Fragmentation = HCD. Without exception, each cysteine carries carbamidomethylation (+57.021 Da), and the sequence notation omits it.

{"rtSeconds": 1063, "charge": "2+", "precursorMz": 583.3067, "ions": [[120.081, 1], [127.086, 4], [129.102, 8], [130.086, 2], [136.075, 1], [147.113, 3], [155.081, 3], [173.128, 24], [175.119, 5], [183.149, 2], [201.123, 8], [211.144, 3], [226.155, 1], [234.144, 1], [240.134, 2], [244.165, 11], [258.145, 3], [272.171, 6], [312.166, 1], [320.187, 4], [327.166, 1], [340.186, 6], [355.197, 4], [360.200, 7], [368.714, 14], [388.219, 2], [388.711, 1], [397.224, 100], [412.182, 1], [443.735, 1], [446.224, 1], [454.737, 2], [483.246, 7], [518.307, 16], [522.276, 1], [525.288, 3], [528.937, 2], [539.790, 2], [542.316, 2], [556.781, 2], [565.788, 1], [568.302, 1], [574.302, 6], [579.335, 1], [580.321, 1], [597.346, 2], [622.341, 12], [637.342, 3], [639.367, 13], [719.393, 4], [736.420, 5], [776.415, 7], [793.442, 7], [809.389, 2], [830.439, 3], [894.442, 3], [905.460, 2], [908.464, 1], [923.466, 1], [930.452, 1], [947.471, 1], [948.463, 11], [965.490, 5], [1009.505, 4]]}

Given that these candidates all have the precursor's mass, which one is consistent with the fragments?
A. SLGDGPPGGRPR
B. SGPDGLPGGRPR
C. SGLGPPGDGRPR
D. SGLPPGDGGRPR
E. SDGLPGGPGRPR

A.

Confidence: 0.99
Ion assignments: 175.119 = y1, 272.171 = y2, 542.316 = y5, 639.367 = y6, 320.187 = y6++, 736.420 = y7, 368.714 = y7++, 793.442 = y8, 397.224 = y8++, 908.464 = y9, 454.737 = y9++, 965.490 = y10, 483.246 = y10++, 539.790 = y11++, 201.123 = b2, 258.145 = b3, 894.442 = b10, 525.288 = y5-NH3, 622.341 = y6-NH3, 719.393 = y7-NH3, 360.200 = y7-NH3++, 776.415 = y8-NH3, 388.711 = y8-NH3++, 446.224 = y9-NH3++, 947.471 = y10-H2O, 948.463 = y10-NH3, 240.134 = b3-H2O, 412.182 = b5-H2O, 173.128 = a2, 574.302 = prec-H2O++, 127.086 = internal GP-CO, 155.081 = internal GP